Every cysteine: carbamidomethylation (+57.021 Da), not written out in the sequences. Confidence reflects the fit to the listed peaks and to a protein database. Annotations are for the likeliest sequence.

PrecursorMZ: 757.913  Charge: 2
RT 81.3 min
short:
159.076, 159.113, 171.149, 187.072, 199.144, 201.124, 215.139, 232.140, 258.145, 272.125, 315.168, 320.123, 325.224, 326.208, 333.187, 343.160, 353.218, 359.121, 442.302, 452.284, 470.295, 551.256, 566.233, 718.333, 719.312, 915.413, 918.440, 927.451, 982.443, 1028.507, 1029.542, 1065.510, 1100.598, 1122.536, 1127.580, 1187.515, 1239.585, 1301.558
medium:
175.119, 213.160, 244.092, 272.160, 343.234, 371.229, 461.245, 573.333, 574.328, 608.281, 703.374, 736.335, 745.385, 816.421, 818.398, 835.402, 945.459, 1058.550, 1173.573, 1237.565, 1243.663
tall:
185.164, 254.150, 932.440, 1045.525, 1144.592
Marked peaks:
- 175.119: y1 +R
- 232.140: y2 +G
- 333.187: y3 +T
- 461.245: y4 +Q
- 574.328: y5 +I
- 703.374: y6 +E
- 818.398: y7 +D
- 932.440: y8 +N
- 1045.525: y9 +L
- 1144.592: y10 +V
- 1243.663: y11 +V
- 159.076: b2 +GT
- 272.160: b3 +L
- 371.229: b4 +V
- 470.295: b5 +V
- 915.413: y8-NH3
- 1028.507: y9-NH3
- 254.150: b3-H2O
- 353.218: b4-H2O
- 452.284: b5-H2O
- 343.234: a4
- 442.302: a5
- 171.149: VV-CO internal
- 185.164: LV-CO internal
- 199.144: VV internal
- 213.160: LV internal
- 215.139: TL internal
- 343.160: LND internal
- 359.121: NDE internal
Interpretation: GTLVVLNDEIQTGR [0.99]
Chemical formula: C64H111N19O23; Share of listed intensity explained: 67%; Backbone bonds with an ion: 12 of 13; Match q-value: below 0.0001; From protein: Periplasmic L-asparaginase II (ansB, Q1LN10); Location: 195-208; Protein's organism: Cupriavidus metallidurans; Order taken from the database: G1-T2

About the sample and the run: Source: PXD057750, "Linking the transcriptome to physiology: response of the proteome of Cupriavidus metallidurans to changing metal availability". The specimen is from Cupriavidus metallidurans CH34. Experimental condition: medium: Tris-buffered mineral salt medium with sodium gluconate. Protease for the digest: trypsin. Which instrument and fragmentation? Orbitrap Exploris 480 and HCD.